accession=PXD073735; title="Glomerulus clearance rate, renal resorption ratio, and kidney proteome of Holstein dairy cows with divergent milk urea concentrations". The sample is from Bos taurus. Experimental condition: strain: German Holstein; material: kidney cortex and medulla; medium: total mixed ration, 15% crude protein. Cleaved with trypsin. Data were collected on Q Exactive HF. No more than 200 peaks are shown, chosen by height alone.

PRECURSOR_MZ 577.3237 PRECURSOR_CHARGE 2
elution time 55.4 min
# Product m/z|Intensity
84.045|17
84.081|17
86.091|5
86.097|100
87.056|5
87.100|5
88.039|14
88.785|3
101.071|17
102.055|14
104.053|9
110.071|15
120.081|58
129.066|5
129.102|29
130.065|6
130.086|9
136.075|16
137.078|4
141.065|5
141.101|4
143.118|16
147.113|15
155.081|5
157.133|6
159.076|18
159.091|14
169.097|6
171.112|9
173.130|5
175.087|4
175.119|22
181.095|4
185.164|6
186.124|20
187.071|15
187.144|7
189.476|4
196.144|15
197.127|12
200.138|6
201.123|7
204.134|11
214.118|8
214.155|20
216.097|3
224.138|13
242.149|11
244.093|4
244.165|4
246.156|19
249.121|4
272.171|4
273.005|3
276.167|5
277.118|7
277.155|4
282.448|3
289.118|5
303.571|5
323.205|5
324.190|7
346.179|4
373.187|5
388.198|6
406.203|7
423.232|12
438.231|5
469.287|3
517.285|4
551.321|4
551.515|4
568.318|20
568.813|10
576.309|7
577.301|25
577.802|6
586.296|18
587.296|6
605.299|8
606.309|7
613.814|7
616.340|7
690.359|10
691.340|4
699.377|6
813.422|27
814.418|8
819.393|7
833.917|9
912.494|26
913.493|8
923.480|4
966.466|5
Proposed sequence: QLVNIYFTR
P(correct): 99%
Modified residues: none; Molecular formula: C54H84N14O14; Organism: Bos taurus; Observed mass: 1152.633 Da; Residues whose order the peaks leave open: Q1-L2
Fragment annotation: 84.045: imm(Q-NH3), 86.097: imm(L/I), 87.056: imm(N), 87.100: imm(L/I) iso1, 101.071: a1, 120.081: imm(F), 136.075: imm(Y), 137.078: imm(Y) iso1, 175.119: y1, 186.124: int(VN-CO), 214.118: int(VN), 214.155: a2, 224.138: b2-H2O, 242.149: b2, 249.121: int(FT), 276.167: y2, 277.155: int(IY), 323.205: b3-H2O, 324.190: b3-NH3, 406.203: y3-NH3, 423.232: y3, 438.231: b4-NH3, 551.321: b5-NH3, 568.318: prec-H2O++, 586.296: y4, 587.296: y4 iso1, 699.377: y5, 813.422: y6, 814.418: y6 iso1, 912.494: y7, 913.493: y7 iso1